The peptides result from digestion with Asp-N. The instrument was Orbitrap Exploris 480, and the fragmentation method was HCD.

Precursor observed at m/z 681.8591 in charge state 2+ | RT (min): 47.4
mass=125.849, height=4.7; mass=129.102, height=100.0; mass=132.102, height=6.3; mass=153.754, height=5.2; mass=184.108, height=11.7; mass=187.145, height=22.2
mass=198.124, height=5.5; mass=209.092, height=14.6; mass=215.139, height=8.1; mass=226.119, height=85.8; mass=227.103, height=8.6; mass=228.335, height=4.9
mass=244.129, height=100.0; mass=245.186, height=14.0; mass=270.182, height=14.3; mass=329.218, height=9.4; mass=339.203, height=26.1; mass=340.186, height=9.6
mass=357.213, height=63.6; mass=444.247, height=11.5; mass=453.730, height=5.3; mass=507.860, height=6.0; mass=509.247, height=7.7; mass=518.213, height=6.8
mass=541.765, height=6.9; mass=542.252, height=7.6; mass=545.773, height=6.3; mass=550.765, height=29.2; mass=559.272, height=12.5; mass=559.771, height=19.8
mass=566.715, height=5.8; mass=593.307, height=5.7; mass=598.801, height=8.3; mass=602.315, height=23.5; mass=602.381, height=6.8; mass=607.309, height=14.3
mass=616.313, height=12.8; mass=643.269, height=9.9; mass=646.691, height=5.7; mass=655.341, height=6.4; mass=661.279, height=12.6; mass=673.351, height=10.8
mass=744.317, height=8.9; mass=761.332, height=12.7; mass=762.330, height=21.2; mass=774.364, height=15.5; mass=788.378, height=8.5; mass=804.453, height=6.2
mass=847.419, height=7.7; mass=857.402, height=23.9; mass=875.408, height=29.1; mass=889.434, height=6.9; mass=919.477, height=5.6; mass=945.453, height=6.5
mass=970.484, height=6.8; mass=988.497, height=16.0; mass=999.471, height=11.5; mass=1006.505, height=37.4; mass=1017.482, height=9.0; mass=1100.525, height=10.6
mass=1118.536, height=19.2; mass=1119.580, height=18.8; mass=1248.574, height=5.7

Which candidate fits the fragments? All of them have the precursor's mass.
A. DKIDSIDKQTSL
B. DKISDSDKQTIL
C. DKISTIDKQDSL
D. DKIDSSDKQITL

The answer is DKISDSDKQTIL, option B.

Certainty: high
Assignments: [(132.102, "y1"), (187.145, "TI-CO internal"), (215.139, "TI internal"), (226.119, "b2-H2O"), (227.103, "b2-NH3"), (244.129, "b2"), (245.186, "y2"), (329.218, "a3"), (339.203, "b3-H2O"), (340.186, "b3-NH3"), (357.213, "b3"), (444.247, "b4"), (509.247, "b9^2"), (542.252, "b5-NH3"), (550.765, "b10-H2O^2"), (559.272, "b5"), (559.771, "b10^2"), (602.381, "y5"), (607.309, "b11-H2O^2"), (616.313, "b11^2"), (673.351, "parent-NH3^2"), (761.332, "b7"), (804.453, "y7"), (889.434, "b8"), (919.477, "y8"), (988.497, "y9-H2O"), (999.471, "b9-H2O"), (1006.505, "y9"), (1017.482, "b9"), (1100.525, "b10-H2O"), (1118.536, "b10"), (1119.580, "y10")]